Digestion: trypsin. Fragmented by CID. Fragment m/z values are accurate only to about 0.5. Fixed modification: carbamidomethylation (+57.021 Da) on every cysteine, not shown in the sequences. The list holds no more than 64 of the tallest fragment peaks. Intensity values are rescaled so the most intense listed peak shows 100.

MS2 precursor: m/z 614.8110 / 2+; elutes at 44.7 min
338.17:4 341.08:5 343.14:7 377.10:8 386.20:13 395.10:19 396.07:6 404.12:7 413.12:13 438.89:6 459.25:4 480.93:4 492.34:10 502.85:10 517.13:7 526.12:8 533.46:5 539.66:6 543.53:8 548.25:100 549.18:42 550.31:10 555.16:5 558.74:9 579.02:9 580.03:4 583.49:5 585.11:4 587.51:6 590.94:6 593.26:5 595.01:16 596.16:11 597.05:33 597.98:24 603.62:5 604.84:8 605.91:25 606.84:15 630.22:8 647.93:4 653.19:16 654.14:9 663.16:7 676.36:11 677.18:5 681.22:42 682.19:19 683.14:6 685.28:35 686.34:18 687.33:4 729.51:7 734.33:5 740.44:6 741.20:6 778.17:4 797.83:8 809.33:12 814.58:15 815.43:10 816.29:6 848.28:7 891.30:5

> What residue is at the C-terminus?
Arginine, i.e. R.

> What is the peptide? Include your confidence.
[Gln->pyro-Glu]-QLSTMHPIYR (prob. 99%)

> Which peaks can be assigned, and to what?
y4 at 548.25; b6 at 681.22; y4 13C at 549.18; y5 at 685.28; precursor-H2O^2 at 605.91; b4-H2O at 395.10; b6 13C at 682.19; y5 13C at 686.34; b4 at 413.12; y8^2 at 502.85; b5-H2O at 526.12; b6-H2O at 663.16; b8 at 891.30; y2 at 338.17; b7 at 778.17